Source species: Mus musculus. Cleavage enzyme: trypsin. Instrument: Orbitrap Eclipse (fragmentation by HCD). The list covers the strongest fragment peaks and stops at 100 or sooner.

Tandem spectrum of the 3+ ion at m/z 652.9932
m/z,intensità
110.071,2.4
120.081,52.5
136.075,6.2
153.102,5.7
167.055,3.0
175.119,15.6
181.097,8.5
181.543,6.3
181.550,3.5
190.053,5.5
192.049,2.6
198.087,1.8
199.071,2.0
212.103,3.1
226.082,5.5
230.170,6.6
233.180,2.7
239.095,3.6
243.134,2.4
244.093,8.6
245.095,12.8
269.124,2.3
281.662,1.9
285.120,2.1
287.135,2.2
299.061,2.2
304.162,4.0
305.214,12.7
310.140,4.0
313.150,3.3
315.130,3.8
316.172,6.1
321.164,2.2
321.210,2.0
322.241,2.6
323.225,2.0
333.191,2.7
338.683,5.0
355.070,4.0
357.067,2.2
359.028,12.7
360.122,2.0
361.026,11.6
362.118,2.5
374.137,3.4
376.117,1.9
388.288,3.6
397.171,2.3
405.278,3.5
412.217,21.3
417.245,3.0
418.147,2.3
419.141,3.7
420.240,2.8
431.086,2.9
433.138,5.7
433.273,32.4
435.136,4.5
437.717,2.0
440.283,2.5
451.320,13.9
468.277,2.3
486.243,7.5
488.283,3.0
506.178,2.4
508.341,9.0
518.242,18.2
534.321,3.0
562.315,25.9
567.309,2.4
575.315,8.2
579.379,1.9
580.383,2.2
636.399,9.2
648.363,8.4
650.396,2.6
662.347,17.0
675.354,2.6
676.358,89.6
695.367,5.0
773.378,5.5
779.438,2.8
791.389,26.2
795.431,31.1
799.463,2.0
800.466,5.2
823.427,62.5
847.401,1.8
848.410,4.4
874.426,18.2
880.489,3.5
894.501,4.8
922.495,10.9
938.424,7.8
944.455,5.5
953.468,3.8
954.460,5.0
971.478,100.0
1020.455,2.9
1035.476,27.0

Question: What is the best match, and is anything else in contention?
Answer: (+304.21)-QENFVPM(+15.99)ESSALER - almost certain, 99%

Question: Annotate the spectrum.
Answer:
m/z 120.081: imm. F
m/z 175.119: y1
m/z 226.082: int. EN-H2O
m/z 243.134: int. LE
m/z 244.093: int. EN
m/z 245.095: int. PM(+15.99)
m/z 287.135: y2-NH3
m/z 304.162: y2
m/z 305.214: tag ion
m/z 374.137: int. PM(+15.99)E
m/z 405.278: a1
m/z 417.245: y3
m/z 433.273: b1
m/z 486.243: y9-CH4SO++
m/z 488.283: y4
m/z 518.242: y9++
m/z 534.321: a2
m/z 562.315: b2
m/z 575.315: y5
m/z 648.363: a3
m/z 662.347: y6
m/z 676.358: b3
m/z 773.378: y7-H2O
m/z 791.389: y7
m/z 795.431: a4
m/z 823.427: b4
m/z 874.426: y8-CH4SO
m/z 894.501: a5
m/z 922.495: b5
m/z 938.424: y8
m/z 971.478: y9-CH4SO
m/z 1035.476: y9